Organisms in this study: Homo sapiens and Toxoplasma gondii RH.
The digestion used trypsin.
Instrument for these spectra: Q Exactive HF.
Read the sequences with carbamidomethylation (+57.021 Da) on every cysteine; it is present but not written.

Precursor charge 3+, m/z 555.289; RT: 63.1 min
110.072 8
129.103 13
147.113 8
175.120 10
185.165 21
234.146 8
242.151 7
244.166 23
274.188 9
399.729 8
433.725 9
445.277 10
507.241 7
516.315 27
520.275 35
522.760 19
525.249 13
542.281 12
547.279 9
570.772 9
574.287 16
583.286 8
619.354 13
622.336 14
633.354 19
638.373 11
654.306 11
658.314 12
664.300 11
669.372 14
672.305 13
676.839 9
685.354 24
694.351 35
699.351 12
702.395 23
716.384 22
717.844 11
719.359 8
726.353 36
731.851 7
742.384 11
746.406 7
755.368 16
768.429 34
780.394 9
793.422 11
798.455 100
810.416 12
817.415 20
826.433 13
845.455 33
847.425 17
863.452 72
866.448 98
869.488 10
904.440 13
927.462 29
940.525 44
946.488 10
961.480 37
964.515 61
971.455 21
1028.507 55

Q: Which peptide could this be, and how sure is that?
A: VLTANHTFM(ox)LGTQSK (near certain, 99%)

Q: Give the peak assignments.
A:
- y1+, 147.113
- y2+, 234.146
- y5+, 520.275
- y6+, 633.354
- y7+, 780.394
- y8+, 927.462
- y9+, 1028.507
- y10++, 583.286
- y13++, 726.353
- y1-H2O+, 129.103
- y9-CH4SO+, 964.515
- y10-H2O++, 574.287
- y13-CH4SO++, 694.351
- y13-NH3++, 717.844
- b8-H2O+, 866.448
- b8-H2O++, 433.725
- a2+, 185.165
- imm. H, 110.072